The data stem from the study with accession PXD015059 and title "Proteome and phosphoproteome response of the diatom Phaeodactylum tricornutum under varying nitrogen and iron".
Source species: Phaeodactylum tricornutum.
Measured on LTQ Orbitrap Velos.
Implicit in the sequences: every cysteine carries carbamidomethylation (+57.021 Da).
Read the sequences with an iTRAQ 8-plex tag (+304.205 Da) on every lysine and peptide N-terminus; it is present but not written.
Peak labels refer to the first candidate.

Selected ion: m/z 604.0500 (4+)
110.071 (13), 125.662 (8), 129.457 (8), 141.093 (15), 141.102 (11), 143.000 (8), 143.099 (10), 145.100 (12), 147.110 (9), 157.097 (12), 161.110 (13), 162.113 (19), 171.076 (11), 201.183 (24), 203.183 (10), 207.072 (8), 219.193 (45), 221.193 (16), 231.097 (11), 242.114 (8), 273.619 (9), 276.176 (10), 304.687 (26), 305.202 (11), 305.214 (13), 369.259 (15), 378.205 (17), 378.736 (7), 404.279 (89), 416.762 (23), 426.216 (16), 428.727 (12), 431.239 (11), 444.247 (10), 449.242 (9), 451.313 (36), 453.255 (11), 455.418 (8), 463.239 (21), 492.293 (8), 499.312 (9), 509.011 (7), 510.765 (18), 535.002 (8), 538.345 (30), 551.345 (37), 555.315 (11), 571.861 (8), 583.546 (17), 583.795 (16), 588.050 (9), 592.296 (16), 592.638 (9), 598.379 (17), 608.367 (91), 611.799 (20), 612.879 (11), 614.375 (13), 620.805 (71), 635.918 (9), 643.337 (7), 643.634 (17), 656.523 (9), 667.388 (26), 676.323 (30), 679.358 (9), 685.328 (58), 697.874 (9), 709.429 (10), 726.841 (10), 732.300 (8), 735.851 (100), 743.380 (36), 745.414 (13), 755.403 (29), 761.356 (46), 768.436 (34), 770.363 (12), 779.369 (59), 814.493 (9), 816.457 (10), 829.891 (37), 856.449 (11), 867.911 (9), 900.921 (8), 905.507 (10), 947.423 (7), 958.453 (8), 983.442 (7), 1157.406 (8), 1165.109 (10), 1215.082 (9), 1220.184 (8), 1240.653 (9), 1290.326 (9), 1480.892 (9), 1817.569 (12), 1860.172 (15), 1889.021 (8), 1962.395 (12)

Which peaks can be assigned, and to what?
451.313 [y1 +K]; 538.345 [y2 +S]; 667.388 [y3 +E]; 768.436 [y4 +T]; 905.507 [y5 +H]; 453.255 [y5²⁺]; 510.765 [y6²⁺ +D]; 592.296 [y7²⁺ +Y]; 620.805 [y8²⁺ +G]; 685.328 [y9²⁺ +E]; 735.851 [y10²⁺ +T]; 779.369 [y11²⁺ +S]; 829.891 [y12²⁺ +T]; 404.279 [b1 +V]; 551.345 [b2 +F]; 608.367 [b3 +G]; 755.403 [b4 +M(ox)]; 856.449 [b5 +T]; 444.247 [y5-H2O²⁺]; 611.799 [y8-H2O²⁺]; 676.323 [y9-H2O²⁺]; 726.841 [y10-H2O²⁺]; 770.363 [y11-H2O²⁺]; 588.050 [prec-CH4SO⁴⁺]; 231.097 [internal-TE]; 110.071 [immonium H]; 305.214 [cleaved tag]

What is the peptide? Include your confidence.
VFGM(ox)TSTEGYDHTESK
Probability correct: 0.99
Competing matches: none